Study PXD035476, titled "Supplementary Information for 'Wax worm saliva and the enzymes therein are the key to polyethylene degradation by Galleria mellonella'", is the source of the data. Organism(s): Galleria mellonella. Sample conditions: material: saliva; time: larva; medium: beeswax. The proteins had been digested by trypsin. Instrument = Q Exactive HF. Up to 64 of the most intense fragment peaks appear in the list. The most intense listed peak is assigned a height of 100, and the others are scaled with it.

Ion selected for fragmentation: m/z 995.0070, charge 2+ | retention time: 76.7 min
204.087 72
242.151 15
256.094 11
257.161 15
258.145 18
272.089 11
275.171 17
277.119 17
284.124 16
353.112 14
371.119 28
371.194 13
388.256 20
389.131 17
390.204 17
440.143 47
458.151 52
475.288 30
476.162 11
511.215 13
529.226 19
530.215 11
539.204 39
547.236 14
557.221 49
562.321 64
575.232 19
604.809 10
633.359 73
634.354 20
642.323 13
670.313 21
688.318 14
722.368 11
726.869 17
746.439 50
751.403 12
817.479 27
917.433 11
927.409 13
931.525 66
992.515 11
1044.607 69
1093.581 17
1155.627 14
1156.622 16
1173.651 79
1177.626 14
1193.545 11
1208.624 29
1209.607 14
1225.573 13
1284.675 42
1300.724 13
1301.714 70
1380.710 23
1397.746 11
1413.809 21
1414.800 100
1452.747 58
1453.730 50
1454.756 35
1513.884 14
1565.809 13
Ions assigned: 275.171: y2 +QK | 388.256: y3 +L | 475.288: y4 +S | 562.321: y5 +S | 633.359: y6 +A | 746.439: y7 +L | 817.479: y8 +A | 931.525: y9 +N | 1044.607: y10 +L | 1173.651: y11 +Q[Deamidated] | 1301.714: y12 +Q | 1414.800: y13 +L | 389.131: b4 | 476.162: b5 +S | 575.232: b6 +V | 688.318: b7 +L | 257.161: y2-18 | 258.145: y2-17 | 1156.622: y11-17 | 1284.675: y12-17 | 256.094: b3-18 | 371.119: b4-18 | 458.151: b5-18 | 557.221: b6-18 | 670.313: b7-18 | 927.409: b9-18 | 1225.573: b12-18 | 547.236: a6 | 242.151: int(LQ) | 371.194: int(LQQ[Deamidated])
First choice: EGSDSVLQQ[Deamidated]LNALASSLQK, probability 90%
Mods: deamidation on Q9 | Calculated mass: 1988.0062 Da | Mass error: -3.4 ppm | Bond coverage: 14 of 18 | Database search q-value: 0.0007 | Order not shown by the fragments: E1-D4, Q18-K19